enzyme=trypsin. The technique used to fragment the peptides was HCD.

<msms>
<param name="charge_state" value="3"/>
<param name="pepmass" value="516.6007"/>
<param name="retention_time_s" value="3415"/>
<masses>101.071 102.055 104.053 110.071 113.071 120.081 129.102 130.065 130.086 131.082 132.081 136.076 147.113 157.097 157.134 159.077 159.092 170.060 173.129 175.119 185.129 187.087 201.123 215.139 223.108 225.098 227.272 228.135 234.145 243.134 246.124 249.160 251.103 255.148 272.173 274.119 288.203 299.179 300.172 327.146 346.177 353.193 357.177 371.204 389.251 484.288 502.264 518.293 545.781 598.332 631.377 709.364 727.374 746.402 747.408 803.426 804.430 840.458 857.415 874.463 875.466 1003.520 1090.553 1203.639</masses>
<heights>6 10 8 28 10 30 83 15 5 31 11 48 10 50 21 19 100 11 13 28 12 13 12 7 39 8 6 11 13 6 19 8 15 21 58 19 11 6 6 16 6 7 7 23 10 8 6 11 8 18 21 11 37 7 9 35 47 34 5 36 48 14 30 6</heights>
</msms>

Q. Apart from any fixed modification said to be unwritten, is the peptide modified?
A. None to report.

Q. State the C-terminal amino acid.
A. Lysine (K).

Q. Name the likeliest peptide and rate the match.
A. ASWLSYLENLHSK
Est. probability: 0.99
Close rivals: none in contention

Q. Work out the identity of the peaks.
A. [(147.113, "y1"), (234.145, "y2"), (371.204, "y3"), (484.288, "y4"), (598.332, "y5"), (727.374, "y6"), (840.458, "y7"), (1003.520, "y8"), (502.264, "y8^2"), (1090.553, "y9"), (545.781, "y9^2"), (1203.639, "y10"), (159.077, "b2"), (129.102, "y1-H2O"), (130.086, "y1-NH3"), (353.193, "y3-H2O"), (709.364, "y6-H2O"), (327.146, "b3-H2O"), (131.082, "a2"), (357.177, "internal LEN"), (102.055, "imm(E)"), (110.071, "imm(H)"), (136.076, "imm(Y)"), (159.092, "imm(W)")]

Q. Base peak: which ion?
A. The ion imm(W) accounts for m/z 159.092: the immonium ion of tryptophan.

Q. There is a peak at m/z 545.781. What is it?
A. The signal at m/z 545.781 is annotated y9^2: the last 9 residues (SYLENLHSK), charge 2+.

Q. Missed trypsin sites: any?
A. No missed sites.

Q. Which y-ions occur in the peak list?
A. y1, y2, y3, y4, y5, y6, y7, y8, y9 and y10.